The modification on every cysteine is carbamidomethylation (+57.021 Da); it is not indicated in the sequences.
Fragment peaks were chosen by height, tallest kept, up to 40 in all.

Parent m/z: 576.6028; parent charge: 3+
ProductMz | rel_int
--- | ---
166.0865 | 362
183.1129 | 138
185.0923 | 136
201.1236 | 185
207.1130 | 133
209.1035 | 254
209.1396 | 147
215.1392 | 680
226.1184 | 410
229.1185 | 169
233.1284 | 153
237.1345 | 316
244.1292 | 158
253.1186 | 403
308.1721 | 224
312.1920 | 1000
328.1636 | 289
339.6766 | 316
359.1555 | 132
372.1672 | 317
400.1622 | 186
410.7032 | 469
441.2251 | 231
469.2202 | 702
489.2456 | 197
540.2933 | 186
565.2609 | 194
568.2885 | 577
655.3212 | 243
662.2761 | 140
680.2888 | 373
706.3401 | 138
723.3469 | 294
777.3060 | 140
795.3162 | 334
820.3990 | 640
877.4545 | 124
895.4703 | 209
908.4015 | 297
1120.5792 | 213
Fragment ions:
y1 +F 166.0865
y2 +S 253.1186
y4 +HV 489.2456
y6 +YA 723.3469
y7 +P 820.3990
y7++ 410.7032
b2 +LD 229.1185
b6 706.3401
b8 +SD 908.4015
a2 201.1236
int AHV 308.1721
int DKD 359.1555
int YAH 372.1672
int PYAH 469.2202
int PYAHV 568.2885
int PYAHVS 655.3212
Candidate: LDKDSFSDPYAHVSF
Conf.: confident, 99%
Modified residues: none | Chemical formula: C79H110N18O26 | Intensity explained: 45% | Cleavages seen: 7 of 14 | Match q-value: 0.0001 | From protein: Myoferlin (Myof, Q69ZN7) | Residues: 1141-1155 | Organism: Mus musculus | Precursor neutral mass: 1726.787 Da | Stretches of unproven order: L1-D2, K3-F6, S7-D8, Y10-A11, H12-V13

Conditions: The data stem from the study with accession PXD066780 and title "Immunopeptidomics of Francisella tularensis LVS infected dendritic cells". Take into account that no protease digestion was applied to these peptides. Instrument used: Q Exactive.